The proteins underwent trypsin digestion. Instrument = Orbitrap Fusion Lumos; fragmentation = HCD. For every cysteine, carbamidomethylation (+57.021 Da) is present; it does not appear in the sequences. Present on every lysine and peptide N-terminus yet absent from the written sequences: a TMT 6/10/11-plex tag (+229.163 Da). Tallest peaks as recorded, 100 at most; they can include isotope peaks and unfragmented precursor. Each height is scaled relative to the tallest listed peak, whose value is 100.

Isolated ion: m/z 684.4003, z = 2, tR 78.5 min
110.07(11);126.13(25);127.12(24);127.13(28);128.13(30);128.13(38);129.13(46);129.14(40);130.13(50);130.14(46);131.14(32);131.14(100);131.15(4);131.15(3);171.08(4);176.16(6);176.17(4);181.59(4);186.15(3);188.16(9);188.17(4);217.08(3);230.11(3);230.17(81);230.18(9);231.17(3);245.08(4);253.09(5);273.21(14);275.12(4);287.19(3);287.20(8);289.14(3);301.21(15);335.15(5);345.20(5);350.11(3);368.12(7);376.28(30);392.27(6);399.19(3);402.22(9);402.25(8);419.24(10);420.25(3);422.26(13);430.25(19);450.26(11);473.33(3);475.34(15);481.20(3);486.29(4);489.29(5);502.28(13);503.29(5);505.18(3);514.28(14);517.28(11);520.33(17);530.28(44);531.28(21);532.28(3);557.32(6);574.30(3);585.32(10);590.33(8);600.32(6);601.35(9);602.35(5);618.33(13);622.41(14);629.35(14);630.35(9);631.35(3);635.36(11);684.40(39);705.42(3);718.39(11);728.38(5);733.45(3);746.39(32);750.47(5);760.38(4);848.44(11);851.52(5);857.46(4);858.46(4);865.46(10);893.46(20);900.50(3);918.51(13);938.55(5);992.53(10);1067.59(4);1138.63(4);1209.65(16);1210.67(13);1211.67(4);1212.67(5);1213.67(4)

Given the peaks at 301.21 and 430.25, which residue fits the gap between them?
Observed 129.04, residue mass 129.04, matched to glutamate (E).

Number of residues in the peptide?
8 residues.

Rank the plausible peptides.
1. AESTQFVK: confident

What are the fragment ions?
126.13	tag reporter
127.12	tag reporter
127.13	tag reporter
128.13	tag reporter
128.13	tag reporter
129.13	tag reporter
129.14	tag reporter
130.13	tag reporter
130.14	tag reporter
131.14	tag reporter
131.14	tag reporter
131.15	tag reporter
131.15	tag reporter
230.17	whole tag
231.17	whole tag 13C
273.21	a1
301.21	b1
376.28	y1
402.25	a2
430.25	b2
475.34	y2
489.29	a3
517.28	b3
590.33	a4
600.32	b4-H2O
618.33	b4
622.41	y3
684.40	precursor(2+)
718.39	a5
728.38	b5-H2O
733.45	y4-NH3
746.39	b5
750.47	y4
851.52	y5
865.46	a6
893.46	b6
938.55	y6
992.53	b7
1067.59	y7